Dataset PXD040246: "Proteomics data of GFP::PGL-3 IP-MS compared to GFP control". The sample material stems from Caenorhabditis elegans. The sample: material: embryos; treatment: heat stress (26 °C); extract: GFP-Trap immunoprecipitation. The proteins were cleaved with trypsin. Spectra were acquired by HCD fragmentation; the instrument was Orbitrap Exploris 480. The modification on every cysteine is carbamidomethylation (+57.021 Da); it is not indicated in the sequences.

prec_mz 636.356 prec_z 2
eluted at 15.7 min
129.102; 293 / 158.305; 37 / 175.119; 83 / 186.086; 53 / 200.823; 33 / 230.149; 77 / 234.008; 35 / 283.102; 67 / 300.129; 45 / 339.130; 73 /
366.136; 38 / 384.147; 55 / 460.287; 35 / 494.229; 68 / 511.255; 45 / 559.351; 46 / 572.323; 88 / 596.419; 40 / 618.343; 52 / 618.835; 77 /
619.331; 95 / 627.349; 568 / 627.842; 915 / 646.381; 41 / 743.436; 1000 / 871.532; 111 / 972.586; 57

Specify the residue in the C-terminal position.
Residue: arginine (R).

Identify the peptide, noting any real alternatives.
QGNTKPSVATLR
Assignment confidence: 0.99

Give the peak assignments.
y1 (175.12), y4 (460.29), y5 (559.35), y6 (646.38), y7 (743.44), y8 (871.53), y9 (972.59), y11++ (572.32), b2 (186.09), b3 (300.13), b3-NH3 (283.10), b4-NH3 (384.15), b5-H2O (511.26), prec-H2O++ (627.35), prec-NH3++ (627.84), int(TK) (230.15)